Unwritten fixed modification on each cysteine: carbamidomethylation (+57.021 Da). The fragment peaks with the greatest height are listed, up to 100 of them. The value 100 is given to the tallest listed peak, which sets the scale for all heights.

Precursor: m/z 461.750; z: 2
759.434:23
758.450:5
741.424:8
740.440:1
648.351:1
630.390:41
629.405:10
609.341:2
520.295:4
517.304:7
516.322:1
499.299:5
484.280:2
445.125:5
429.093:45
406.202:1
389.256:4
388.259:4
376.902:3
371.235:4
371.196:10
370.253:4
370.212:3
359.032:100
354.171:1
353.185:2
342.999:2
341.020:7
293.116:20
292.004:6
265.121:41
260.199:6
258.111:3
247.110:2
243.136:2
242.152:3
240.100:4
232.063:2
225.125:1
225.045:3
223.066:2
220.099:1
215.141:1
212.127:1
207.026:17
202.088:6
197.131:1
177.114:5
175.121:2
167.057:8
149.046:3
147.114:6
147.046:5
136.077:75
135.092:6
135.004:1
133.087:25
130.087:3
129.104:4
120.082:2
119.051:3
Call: YELQ(+0.98)QIK - 0.80; else YEIQ(+0.98)QLK - 0.20
Leucine and isoleucine cannot be told apart here.
Explained peaks, assuming the first: 129.104 is y1-H2O | 130.087 is y1-NH3 | 136.077 is imm Y | 147.114 is y1 | 215.141 is internal EL-CO | 225.125 is internal EL-H2O | 242.152 is internal QI | 243.136 is internal EL | 258.111 is internal Q(+0.98)Q | 260.199 is y2 | 265.121 is a2 | 293.116 is b2 | 371.196 is internal LQ(+0.98)Q | 371.235 is y3-NH3 | 388.259 is y3 | 406.202 is b3 | 484.280 is internal LQ(+0.98)QI | 517.304 is y4 | 630.390 is y5 | 741.424 is y6-H2O | 759.434 is y6

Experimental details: The analysed material came from Homo sapiens. Proteolysis: trypsin. The fragmentation method was HCD.